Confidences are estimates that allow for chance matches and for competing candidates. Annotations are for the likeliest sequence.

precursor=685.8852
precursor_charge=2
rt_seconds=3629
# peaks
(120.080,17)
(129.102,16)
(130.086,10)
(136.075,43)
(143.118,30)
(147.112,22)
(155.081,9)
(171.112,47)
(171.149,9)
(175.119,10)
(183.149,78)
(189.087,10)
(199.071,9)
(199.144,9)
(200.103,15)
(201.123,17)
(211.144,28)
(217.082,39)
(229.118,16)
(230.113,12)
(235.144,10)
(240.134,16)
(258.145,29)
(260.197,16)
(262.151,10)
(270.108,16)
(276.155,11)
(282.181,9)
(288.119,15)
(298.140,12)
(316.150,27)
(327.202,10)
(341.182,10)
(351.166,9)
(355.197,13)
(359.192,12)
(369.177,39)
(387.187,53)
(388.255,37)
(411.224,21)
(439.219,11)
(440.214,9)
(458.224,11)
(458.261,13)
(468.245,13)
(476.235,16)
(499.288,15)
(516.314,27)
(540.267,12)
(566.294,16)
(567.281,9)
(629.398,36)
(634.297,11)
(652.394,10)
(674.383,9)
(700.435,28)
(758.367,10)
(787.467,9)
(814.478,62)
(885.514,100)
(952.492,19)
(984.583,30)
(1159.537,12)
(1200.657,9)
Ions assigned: [(147.11, "y1"), (260.20, "y2"), (388.26, "y4"), (516.31, "y5"), (629.40, "y6"), (700.44, "y7"), (814.48, "y8"), (885.51, "y9"), (984.58, "y10"), (1200.66, "y12"), (171.11, "b2"), (258.15, "b3"), (387.19, "b4"), (129.10, "y1-H2O"), (130.09, "y1-NH3"), (499.29, "y5-NH3"), (240.13, "b3-H2O"), (369.18, "b4-H2O"), (468.25, "b5-H2O"), (143.12, "a2"), (359.19, "a4"), (189.09, "int SE-CO"), (199.07, "int SE-H2O"), (201.12, "int EV-CO"), (217.08, "int SE"), (229.12, "int EV"), (270.11, "int ASE-H2O"), (288.12, "int ASE"), (298.14, "int SEV-H2O"), (316.15, "int SEV")]
Suggested sequence: VASEVANAIQGALK
ID confidence: very high
Mods: none
Chemical formula: C59H103N17O20
Monoisotopic mass: 1369.7565 Da
Mass error: -0.5 ppm
Intensity explained: 61%
Backbone bonds with an ion: 11 of 13
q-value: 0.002
Precursor neutral mass: 1369.756 Da

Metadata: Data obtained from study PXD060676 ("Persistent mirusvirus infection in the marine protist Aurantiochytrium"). Conditions of this sample: organism: Aurantiochytrium limacinum; strain: ATCC MYA-1381. Enzymatic digestion was performed using trypsin. The mass spectrometer used was Orbitrap Fusion Lumos, with HCD as the fragmentation method.